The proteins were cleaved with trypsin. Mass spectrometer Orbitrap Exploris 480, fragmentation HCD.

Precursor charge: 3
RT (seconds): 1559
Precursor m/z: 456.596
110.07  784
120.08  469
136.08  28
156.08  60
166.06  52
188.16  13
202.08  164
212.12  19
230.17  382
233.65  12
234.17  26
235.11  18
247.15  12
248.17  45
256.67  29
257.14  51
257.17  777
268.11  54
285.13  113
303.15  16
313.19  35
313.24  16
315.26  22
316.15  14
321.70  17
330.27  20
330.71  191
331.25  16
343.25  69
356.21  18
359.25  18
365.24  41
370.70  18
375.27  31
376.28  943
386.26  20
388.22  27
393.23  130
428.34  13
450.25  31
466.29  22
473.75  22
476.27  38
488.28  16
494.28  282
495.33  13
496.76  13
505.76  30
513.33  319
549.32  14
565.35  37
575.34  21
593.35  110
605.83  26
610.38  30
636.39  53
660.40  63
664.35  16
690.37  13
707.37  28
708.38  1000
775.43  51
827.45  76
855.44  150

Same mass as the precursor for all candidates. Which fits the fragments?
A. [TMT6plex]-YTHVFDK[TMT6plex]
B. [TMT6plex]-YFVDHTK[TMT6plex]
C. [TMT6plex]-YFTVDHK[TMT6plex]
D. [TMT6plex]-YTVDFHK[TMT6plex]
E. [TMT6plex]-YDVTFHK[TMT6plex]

Result: D, [TMT6plex]-YTVDFHK[TMT6plex]. b and y ions matched: 5 for A, 4 for B, 7 for C, 14 for D and 10 for E.

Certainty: 98%
Ion assignments: 110.07 = immonium H | 120.08 = immonium F | 136.08 = immonium Y | 230.17 = whole tag | 257.14 = internal FH-CO | 257.17 = y2(2+) | 285.13 = internal FH | 316.15 = internal TVD | 330.71 = y3(2+) | 359.25 = y1-NH3 | 365.24 = a1 | 376.28 = y1 | 388.22 = y4(2+) | 393.23 = b1 | 466.29 = a2 | 476.27 = b2-H2O | 488.28 = y6(2+) | 494.28 = b2 | 495.33 = y2-H2O | 496.76 = b6(2+) | 513.33 = y2 | 565.35 = a3 | 575.34 = b3-H2O | 593.35 = b3 | 660.40 = y3 | 690.37 = b4-H2O | 708.38 = b4 | 775.43 = y4 | 827.45 = a5 | 855.44 = b5